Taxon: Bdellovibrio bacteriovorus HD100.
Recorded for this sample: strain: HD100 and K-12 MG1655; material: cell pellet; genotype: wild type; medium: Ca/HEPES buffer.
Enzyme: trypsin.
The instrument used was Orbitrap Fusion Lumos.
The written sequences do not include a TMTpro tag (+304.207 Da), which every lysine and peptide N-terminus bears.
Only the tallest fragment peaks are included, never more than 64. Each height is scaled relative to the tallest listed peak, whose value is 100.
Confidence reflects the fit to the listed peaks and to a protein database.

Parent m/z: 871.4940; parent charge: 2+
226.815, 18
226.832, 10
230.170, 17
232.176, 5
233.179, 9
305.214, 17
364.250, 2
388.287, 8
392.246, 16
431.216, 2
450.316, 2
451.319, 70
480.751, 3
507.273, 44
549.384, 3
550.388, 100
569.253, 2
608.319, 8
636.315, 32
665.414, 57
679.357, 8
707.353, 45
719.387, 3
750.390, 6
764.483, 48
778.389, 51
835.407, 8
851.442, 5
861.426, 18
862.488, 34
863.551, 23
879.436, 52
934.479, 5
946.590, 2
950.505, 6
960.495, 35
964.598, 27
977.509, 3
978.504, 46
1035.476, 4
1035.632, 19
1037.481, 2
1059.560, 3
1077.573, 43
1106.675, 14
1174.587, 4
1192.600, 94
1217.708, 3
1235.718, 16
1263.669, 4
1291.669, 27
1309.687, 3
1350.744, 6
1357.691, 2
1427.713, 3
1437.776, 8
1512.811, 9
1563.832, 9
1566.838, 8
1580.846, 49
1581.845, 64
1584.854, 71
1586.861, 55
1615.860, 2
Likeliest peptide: SDEAATVVDVK - 99%
Modified residues: only the fixed ones
Calculated mass: 1740.9755 Da
Mass error: -1.2 ppm
Backbone bonds with an ion: 10 of 10
Observed mass: 1740.973 Da
Labelled peaks:
226.815, 18 = unknown
226.832, 10 = unknown
230.170, 17 = unknown
232.176, 5 = unknown
233.179, 9 = unknown
305.214, 17 = whole tag
364.250, 2 = a1
388.287, 8 = unknown
392.246, 16 = b1
431.216, 2 = unknown
450.316, 2 = unknown
451.319, 70 = y1
480.751, 3 = unknown
507.273, 44 = b2
549.384, 3 = unknown
550.388, 100 = y2
569.253, 2 = unknown
608.319, 8 = a3
636.315, 32 = b3
665.414, 57 = y3
679.357, 8 = a4
707.353, 45 = b4
719.387, 3 = unknown
750.390, 6 = a5
764.483, 48 = y4
778.389, 51 = b5
835.407, 8 = unknown
851.442, 5 = a6
861.426, 18 = b6-H2O
862.488, 34 = precursor-H2O^2+
863.551, 23 = y5
879.436, 52 = b6
934.479, 5 = unknown
946.590, 2 = y6-H2O
950.505, 6 = a7
960.495, 35 = b7-H2O
964.598, 27 = y6
977.509, 3 = unknown
978.504, 46 = b7
1035.476, 4 = unknown
1035.632, 19 = y7
1037.481, 2 = unknown
1059.560, 3 = b8-H2O
1077.573, 43 = b8
1106.675, 14 = y8
1174.587, 4 = b9-H2O
1192.600, 94 = b9
1217.708, 3 = y9-H2O
1235.718, 16 = y9
1263.669, 4 = a10
1291.669, 27 = b10
1309.687, 3 = unknown
1350.744, 6 = y10
1357.691, 2 = unknown
1427.713, 3 = unknown
1437.776, 8 = unknown
1512.811, 9 = unknown
1563.832, 9 = unknown
1566.838, 8 = unknown
1580.846, 49 = unknown
1581.845, 64 = unknown
1584.854, 71 = unknown
1586.861, 55 = unknown
1615.860, 2 = unknown